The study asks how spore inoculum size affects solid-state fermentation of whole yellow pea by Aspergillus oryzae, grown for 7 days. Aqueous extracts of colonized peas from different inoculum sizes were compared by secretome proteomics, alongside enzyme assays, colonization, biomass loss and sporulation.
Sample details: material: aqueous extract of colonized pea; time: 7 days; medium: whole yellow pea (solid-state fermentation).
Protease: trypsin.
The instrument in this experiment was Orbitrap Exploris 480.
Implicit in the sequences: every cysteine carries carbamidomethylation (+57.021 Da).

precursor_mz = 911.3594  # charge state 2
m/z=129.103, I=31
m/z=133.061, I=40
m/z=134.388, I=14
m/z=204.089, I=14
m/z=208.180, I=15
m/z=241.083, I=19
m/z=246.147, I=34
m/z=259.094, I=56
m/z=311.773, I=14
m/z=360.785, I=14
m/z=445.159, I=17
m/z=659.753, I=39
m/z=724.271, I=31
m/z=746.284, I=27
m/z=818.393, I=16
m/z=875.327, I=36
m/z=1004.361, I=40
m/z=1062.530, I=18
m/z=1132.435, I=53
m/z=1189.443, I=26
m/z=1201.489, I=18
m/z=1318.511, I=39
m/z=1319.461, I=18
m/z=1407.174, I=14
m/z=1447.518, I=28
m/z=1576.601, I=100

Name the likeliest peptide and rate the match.
KEDDEEEEQGEEEIN
ID confidence: almost certain, 99%

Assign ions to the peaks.
133.061 (y1+), 241.083 (int. EE-H2O), 246.147 (y2+), 259.094 (int. EE), 445.159 (int. GEEE), 659.753 (b11++), 724.271 (b12++), 746.284 (b6+), 875.327 (b7+), 1004.361 (b8+), 1132.435 (b9+), 1189.443 (b10+), 1318.511 (b11+), 1447.518 (b12+), 1576.601 (b13+)